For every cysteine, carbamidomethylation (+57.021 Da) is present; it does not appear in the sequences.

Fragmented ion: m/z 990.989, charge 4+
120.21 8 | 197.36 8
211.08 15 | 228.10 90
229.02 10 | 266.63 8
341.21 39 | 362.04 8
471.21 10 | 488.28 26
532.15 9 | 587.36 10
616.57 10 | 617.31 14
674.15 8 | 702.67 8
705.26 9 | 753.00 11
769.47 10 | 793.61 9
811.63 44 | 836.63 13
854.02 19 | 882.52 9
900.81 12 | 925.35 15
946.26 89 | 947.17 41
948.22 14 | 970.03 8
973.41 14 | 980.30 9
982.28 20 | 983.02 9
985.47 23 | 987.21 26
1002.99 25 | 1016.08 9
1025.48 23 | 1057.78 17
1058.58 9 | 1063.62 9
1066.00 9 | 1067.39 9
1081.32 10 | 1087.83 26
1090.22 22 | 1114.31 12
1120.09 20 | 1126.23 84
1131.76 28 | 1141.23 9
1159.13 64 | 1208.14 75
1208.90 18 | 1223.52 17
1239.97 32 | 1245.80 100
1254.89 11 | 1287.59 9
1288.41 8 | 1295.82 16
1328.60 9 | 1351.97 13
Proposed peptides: {"VQLFVDADDADAKQLAEQIPSTTSADHGAPFAEIFSR": "high, 90%"}
Modified residues: none
Elemental formula: C174H266N46O60
Share of listed intensity explained: 31%
Bond coverage: 13 of 36
From protein: Methenyltetrahydromethanopterin cyclohydrolase (mch, A0A1P8QVI0)
Location: 243-279
Precursor neutral mass: 3959.927 Da
Assignments: 120.21 is imm. F, 211.08 is b2-NH3, 228.10 is b2, 341.21 is b3, 471.21 is b4-NH3, 488.28 is b4, 587.36 is b5, 616.57 is y11 2+, 674.15 is y12 2+, 753.00 is y14 2+, 854.02 is y16 2+, 946.26 is y18 2+, 985.47 is b9-H2O, 1002.99 is y19 2+, 1063.62 is y30 3+, 1223.52 is y23 2+, 1287.59 is y24 2+, 1328.60 is y12-H2O

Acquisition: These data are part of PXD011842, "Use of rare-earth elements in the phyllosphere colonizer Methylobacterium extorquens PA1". The sample under study is from Methylorubrum extorquens PA1. Sample details: strain: PA1; material: bacterial cells; setting: in planta (Arabidopsis thaliana phyllosphere). Digested with trypsin. Mass spectrometer Orbitrap Fusion, fragmentation HCD. Expect fragment mass errors of up to 0.5 m/z.